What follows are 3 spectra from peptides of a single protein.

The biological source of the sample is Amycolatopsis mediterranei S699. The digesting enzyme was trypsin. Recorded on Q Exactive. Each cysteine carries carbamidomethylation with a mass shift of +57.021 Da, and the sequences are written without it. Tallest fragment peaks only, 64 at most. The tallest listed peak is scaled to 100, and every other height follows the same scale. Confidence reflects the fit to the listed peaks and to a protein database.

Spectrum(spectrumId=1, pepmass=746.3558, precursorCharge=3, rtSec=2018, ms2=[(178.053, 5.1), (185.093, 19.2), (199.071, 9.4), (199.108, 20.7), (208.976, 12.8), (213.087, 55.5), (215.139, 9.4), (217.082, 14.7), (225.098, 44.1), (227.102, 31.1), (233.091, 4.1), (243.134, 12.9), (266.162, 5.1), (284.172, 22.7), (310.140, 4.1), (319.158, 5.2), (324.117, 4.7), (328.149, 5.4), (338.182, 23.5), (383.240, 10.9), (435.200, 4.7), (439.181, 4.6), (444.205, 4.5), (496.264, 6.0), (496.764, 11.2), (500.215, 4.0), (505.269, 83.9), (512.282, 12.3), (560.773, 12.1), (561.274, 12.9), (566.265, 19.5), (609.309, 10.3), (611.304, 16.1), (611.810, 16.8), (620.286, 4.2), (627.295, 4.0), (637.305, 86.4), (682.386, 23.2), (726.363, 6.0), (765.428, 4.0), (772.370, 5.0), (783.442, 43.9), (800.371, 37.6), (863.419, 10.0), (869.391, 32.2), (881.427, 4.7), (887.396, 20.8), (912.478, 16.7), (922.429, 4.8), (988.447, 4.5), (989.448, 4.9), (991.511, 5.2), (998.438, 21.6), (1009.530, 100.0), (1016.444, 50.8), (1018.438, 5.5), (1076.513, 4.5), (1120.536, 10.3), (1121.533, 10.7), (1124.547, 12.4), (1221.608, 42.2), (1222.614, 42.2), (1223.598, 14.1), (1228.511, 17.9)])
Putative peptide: SHLGGNAYSEPDPETGIEVHK (0.99)
Interpreted peaks:
  185.093 internal PD-CO
  199.071 internal SE-H2O
  199.108 internal EP-CO
  213.087 internal PD
  215.139 internal IE-CO
  217.082 internal SE
  225.098 b2+
  227.102 internal EP
  243.134 internal IE
  266.162 y2-H2O+
  284.172 y2+
  310.140 internal PDP
  319.158 b7++
  328.149 internal PET
  338.182 b3+
  383.240 y3+
  435.200 b9-H2O++
  439.181 internal EPDP
  444.205 b9++
  496.264 y9-H2O++
  496.764 y9-NH3++
  500.215 b10-NH3++
  505.269 y9++
  512.282 y4+
  566.265 b6+
  609.309 a7+
  611.304 y11++
  611.810 y11++ isotope
  620.286 b7-NH3+
  627.295 internal PETGIE
  637.305 b7+
  682.386 y6+
  765.428 y7-H2O+
  772.370 a8+
  783.442 y7+
  800.371 b8+
  869.391 b9-H2O+
  887.396 b9+
  912.478 y8+
  988.447 a10+
  989.448 a10+ isotope
  991.511 y9-H2O+
  998.438 b10-H2O+
  1009.530 y9+
  1016.444 b10+
  1124.547 y10+
  1221.608 y11+
  1222.614 y11+ isotope
  1228.511 b12+

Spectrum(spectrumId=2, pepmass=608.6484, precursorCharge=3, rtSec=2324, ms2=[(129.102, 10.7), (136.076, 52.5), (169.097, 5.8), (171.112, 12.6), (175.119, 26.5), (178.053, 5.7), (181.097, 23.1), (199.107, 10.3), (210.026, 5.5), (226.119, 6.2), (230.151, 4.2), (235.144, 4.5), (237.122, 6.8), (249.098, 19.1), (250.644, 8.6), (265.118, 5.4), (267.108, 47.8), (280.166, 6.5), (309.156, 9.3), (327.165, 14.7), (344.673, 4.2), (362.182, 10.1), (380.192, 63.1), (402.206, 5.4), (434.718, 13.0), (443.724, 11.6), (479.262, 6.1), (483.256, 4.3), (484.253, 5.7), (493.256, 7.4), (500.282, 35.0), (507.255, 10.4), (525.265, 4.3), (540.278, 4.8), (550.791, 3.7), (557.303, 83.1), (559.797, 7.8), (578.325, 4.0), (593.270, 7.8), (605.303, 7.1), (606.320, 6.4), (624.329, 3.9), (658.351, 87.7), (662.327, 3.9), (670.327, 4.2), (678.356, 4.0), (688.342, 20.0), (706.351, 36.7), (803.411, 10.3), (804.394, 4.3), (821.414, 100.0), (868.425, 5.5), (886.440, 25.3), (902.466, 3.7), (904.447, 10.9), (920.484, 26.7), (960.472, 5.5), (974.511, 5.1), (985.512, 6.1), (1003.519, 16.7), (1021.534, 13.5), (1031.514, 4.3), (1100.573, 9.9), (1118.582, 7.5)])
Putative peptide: EHIPAGTPTVYTGPLDR (0.99)
Interpreted peaks:
  136.076 imm(Y)
  169.097 internal PA
  171.112 internal TP-CO
  175.119 y1+
  181.097 internal TP-H2O
  199.107 internal TP
  226.119 internal PAG
  237.122 internal YT-CO
  249.098 b2-H2O+
  250.644 y4++
  265.118 internal YT
  267.108 b2+
  327.165 internal PAGT
  344.673 b7-H2O++
  362.182 b3-H2O+
  380.192 b3+
  402.206 b8++
  443.724 b9-H2O++
  483.256 y4-NH3+
  493.256 b10-H2O++
  500.282 y4+
  525.265 internal PAGTPT
  540.278 y5-NH3+
  550.791 y10-H2O++
  557.303 y5+
  559.797 y10++
  605.303 b6+
  658.351 y6+
  678.356 a7+
  688.342 b7-H2O+
  706.351 b7+
  803.411 b8+
  804.394 y7-NH3+
  821.414 y7+
  886.440 b9-H2O+
  902.466 y8-H2O+
  904.447 b9+
  920.484 y8+
  985.512 b10-H2O+
  1003.519 b10+
  1021.534 y9+
  1100.573 y10-H2O+
  1118.582 y10+

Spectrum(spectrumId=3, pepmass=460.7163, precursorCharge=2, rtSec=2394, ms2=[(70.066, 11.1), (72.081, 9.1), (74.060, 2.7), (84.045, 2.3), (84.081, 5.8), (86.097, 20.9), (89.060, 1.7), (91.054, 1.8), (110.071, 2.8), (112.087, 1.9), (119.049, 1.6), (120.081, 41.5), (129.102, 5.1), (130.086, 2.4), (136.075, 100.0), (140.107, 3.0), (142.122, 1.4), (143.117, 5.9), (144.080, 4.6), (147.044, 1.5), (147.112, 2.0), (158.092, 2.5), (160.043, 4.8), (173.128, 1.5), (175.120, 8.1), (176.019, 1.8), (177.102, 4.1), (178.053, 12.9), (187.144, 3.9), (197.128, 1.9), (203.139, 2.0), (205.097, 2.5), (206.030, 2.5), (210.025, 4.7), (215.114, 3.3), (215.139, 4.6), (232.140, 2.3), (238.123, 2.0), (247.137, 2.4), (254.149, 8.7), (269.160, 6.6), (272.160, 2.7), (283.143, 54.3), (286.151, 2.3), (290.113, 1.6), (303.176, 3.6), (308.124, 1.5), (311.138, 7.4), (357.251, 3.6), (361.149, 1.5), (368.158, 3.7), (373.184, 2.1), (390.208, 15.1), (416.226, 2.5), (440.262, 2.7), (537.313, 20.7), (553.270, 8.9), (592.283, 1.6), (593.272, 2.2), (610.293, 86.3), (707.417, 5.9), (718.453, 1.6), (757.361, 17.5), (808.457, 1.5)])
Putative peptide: YFGYSAGR (0.99)
Interpreted peaks:
  112.087 imm(R-NH3)
  120.081 imm(F)
  136.075 imm(Y)
  158.092 y1-NH3+
  175.120 y1+
  177.102 internal FG-CO
  205.097 internal FG
  215.114 y2-NH3+
  232.140 y2+
  283.143 a2+
  286.151 y3-NH3+
  290.113 internal GYS-H2O
  303.176 y3+
  308.124 internal GYS
  311.138 b2+
  368.158 b3+
  373.184 y4-NH3+
  390.208 y4+
  553.270 y5+
  592.283 y6-H2O+
  593.272 y6-NH3+
  610.293 y6+
  757.361 y7+

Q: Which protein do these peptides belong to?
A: UDP-galactopyranose mutase (RAM_01135, A0A9R0NQG3).

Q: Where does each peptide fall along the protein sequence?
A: SHLGGNAYSEPDPETGIEVHK (51-71), EHIPAGTPTVYTGPLDR (240-256), YFGYSAGR (257-264).

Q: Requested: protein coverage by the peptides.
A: 46 of 407 amino acid residues (11%).